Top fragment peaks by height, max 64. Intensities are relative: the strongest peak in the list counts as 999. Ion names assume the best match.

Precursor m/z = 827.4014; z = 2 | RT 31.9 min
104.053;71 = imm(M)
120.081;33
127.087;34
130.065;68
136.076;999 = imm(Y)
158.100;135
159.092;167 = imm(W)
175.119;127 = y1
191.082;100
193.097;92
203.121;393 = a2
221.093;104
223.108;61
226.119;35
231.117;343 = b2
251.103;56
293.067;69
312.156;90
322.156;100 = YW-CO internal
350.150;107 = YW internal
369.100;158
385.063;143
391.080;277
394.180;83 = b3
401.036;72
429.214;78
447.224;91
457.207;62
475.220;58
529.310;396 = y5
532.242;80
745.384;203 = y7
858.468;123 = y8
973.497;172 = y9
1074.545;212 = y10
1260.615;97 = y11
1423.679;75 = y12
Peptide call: MVYWTDISEPSIGR, probability 0.99
Modified residues: none | Formula: C74H112N18O23S | Precursor mass error: +0.8 ppm | Protein match: Nidogen-1 (NID1, F6XH19) | Measured neutral mass: 1652.788 Da

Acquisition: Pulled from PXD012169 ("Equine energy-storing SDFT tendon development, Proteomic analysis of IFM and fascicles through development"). Species sampled: Equus caballus. The sample: material: superficial digital flexor tendon interfascicular matrix. Protein digestion was performed with trypsin. Measurements were performed with Q Exactive as the instrument.